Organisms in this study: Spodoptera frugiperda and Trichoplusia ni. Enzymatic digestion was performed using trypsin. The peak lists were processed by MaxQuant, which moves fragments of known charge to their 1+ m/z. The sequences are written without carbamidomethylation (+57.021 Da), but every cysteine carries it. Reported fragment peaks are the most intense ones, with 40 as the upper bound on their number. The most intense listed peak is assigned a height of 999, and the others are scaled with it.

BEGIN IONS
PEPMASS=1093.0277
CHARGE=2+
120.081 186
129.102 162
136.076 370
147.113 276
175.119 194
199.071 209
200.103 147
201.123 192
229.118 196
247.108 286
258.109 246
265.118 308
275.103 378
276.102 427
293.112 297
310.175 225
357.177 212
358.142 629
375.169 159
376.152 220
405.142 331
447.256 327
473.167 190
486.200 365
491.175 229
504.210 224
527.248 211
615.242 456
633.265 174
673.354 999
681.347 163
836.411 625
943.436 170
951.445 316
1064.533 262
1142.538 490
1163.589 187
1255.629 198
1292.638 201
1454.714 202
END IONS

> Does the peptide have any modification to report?
None to report.

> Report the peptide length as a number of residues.
19 amino acid residues.

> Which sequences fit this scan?
EYESISALEVLDYPESNVK
Confidence: 0.99
Could also be: none in contention

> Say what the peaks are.
y1 = 147.113, y4 = 447.256, y6 = 673.354, y7 = 836.411, y8 = 951.445, y9 = 1064.533, y10 = 1163.589, y11 = 1292.638, b2 = 293.112, y1-18 = 129.102, b2-18 = 275.103, b4-18 = 491.175, a2 = 265.118, int. SI = 201.123, int. EV = 229.118, int. DYP = 376.152, int. PESNV = 527.248, immonium Y = 136.076

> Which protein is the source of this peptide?
SFRICE_000562 (LOC118266681, A0A2H1WGY5, Spodoptera frugiperda), residues 491 to 509; number of other genes with the same peptide: 1.

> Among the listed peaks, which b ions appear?
b2.